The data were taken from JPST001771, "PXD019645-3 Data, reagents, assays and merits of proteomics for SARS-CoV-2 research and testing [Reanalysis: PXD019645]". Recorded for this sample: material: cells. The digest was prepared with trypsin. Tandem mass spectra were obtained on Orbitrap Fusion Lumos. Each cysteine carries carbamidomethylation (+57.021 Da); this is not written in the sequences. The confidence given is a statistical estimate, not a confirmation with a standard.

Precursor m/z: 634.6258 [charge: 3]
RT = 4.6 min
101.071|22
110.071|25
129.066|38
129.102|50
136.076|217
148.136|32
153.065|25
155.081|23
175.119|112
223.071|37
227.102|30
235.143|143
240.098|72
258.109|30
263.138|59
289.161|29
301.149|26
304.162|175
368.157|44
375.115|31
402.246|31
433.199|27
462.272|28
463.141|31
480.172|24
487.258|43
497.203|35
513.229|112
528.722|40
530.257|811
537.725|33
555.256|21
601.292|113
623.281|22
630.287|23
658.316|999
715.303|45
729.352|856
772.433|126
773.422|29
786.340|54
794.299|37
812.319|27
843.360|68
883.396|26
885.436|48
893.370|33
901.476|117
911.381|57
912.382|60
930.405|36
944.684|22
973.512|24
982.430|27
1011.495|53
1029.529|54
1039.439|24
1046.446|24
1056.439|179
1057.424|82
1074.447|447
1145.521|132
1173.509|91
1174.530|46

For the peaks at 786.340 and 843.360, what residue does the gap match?
Observed 57.020, residue mass 57.021, matched to glycine (G).

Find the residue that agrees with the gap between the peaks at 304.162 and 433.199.
That is a gap of 129.037, so it matches glutamate (E) (residue mass 129.043).

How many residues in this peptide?
Its length is 19 residues.

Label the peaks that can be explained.
101.071 is GA-CO internal; 110.071 is immonium H; 129.066 is GA internal; 136.076 is immonium Y; 175.119 is y1; 227.102 is PE internal; 235.143 is a2; 263.138 is b2; 301.149 is y5^2; 304.162 is y2; 433.199 is y3; 513.229 is y4-NH3; 528.722 is b11-H2O^2; 530.257 is y4; 537.725 is b11^2; 601.292 is y5; 658.316 is y6; 715.303 is b6; 729.352 is y7; 786.340 is b7; 843.360 is b8; 885.436 is y9; 912.382 is b9-H2O; 930.405 is b9; 1046.446 is a11; 1056.439 is b11-H2O; 1074.447 is b11; 1145.521 is a12; 1173.509 is b12

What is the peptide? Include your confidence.
YVEEHGAGSSGVAGAPEER
Reliability: very strong